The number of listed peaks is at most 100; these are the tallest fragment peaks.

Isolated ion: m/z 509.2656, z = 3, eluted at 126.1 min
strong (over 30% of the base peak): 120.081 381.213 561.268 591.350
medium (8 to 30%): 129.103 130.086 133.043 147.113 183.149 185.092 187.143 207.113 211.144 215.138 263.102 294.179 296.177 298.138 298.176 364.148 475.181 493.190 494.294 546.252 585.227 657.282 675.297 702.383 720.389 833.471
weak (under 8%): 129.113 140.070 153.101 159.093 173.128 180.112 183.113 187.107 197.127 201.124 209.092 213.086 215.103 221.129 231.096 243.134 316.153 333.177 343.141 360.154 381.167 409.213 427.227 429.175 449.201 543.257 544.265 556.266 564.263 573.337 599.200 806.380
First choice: ETFDVTLEPLSFK - 99%
Theoretical neutral mass: 1524.7712 Da
Error: +2.5 ppm
Backbone bonds with an ion: 9 of 12
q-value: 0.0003
Neutral mass: 1524.775 Da
Order taken from the database: E1-T2, F3-D4, V5-T6
What each peak is:
120.081,imm F
129.103,y1-H2O
130.086,y1-NH3
147.113,y1
173.128,internal VT-CO
183.113,internal VT-H2O
183.149,internal PL-CO
187.107,internal DV-CO
187.143,internal TL-CO
197.127,internal TL-H2O
201.124,internal VT
211.144,internal PL
213.086,b2-H2O
215.103,internal DV
215.138,internal TL
231.096,b2
243.134,internal LE
263.102,internal FD
294.179,y2
296.177,y5++
298.176,internal PLS
360.154,b3-H2O
364.148,internal TFD
381.213,y3
475.181,b4-H2O
493.190,b4
494.294,y4
573.337,y5-H2O
591.350,y5
675.297,b6-H2O
702.383,y6-H2O
720.389,y6
806.380,b7
833.471,y7

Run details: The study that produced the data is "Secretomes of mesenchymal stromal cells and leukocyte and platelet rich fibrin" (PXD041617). Sample from Homo sapiens. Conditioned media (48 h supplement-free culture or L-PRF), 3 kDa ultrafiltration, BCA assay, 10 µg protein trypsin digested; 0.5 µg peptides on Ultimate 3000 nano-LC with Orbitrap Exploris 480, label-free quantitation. The sample: material: L-PRF conditioned medium; extract: conditioned medium, 3 kDa ultrafiltration. Protease for the digest: trypsin. Fragmentation mode: HCD.